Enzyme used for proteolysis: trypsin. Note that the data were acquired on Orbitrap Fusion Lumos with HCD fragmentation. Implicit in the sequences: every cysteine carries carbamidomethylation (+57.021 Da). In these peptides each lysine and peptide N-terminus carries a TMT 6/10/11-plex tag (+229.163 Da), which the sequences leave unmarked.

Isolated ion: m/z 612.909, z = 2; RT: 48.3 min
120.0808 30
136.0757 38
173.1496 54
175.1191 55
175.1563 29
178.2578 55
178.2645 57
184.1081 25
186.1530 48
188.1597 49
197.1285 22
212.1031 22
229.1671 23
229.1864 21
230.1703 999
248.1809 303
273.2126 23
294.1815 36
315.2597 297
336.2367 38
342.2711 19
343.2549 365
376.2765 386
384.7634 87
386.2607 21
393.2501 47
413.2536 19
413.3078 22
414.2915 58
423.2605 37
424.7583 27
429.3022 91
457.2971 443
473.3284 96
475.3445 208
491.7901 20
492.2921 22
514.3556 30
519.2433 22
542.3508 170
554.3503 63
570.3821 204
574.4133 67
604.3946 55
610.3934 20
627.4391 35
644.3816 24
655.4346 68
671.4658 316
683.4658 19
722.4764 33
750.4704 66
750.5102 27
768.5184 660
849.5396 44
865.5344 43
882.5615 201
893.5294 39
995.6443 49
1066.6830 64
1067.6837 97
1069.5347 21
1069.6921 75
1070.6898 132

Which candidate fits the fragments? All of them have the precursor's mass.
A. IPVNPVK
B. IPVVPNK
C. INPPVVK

Answer C: INPPVVK. The b and y ions that match come to 7 for A, 5 for B and 13 for C.

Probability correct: 0.99
Labelled peaks:
184.1081,int NP-CO
197.1285,int PV
212.1031,int NP
230.1703,intact tag
294.1815,int PPV
315.2597,a1
336.2367,y4++
343.2549,b1
376.2765,y1
384.7634,y5++
393.2501,int PPVV
429.3022,a2
457.2971,b2
475.3445,y2
554.3503,b3
574.4133,y3
604.3946,precursor-NH3++
671.4658,y4
722.4764,a5
750.4704,b5
768.5184,y5
849.5396,b6
865.5344,y6-NH3
882.5615,y6